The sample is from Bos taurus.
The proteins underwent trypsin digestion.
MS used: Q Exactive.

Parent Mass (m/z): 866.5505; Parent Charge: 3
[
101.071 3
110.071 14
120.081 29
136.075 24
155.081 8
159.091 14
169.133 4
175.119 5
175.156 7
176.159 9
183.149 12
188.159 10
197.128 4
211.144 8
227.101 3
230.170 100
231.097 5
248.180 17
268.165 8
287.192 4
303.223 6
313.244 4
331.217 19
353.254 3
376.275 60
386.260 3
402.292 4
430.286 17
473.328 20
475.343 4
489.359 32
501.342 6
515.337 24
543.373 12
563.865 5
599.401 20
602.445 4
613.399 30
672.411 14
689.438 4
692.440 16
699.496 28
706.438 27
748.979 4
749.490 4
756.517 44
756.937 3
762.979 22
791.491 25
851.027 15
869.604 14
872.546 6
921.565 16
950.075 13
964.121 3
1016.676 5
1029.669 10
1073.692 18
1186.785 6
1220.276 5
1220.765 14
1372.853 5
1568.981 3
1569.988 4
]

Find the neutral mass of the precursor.
2596.630 Da = 3 × (m/z − 1.00728).

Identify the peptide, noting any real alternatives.
1. (+229.16)-TVIEK(+229.16)PVWLGFLGPIIK(+229.16) | very high, 99%

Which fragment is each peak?
* 230.17 = tag ion
* 376.28 = y1+
* 756.52 = y5+
* 489.36 = y2+
* 613.40 = b7++
* 120.08 = immonium F
* 699.50 = y4+
* 706.44 = b8++
* 791.49 = b10++
* 515.34 = b5++
* 762.98 = b9++
* 331.22 = b1+
* 1073.69 = y8+
* 430.29 = b2+
* 921.57 = b12++
* 672.41 = b4+
* 159.09 = immonium W
* 869.60 = y6+
* 950.08 = b13++
* 543.37 = b3+
* 183.15 = internal PI-CO
* 1029.67 = b5+
* 155.08 = internal GP
* 211.14 = internal PI
* 268.17 = internal LGP
* 1186.79 = y9+
* 303.22 = a1+
* 563.87 = b6++
* 1016.68 = y7+
* 1372.85 = y10+
* 402.29 = a2+
* 1569.99 = y12+ 13C
* 169.13 = internal PV-CO
* 602.45 = y3+
* 197.13 = internal PV
* 1568.98 = y12+

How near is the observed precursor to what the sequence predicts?
The theoretical m/z is 866.5516, which gives an error of -1.2 ppm.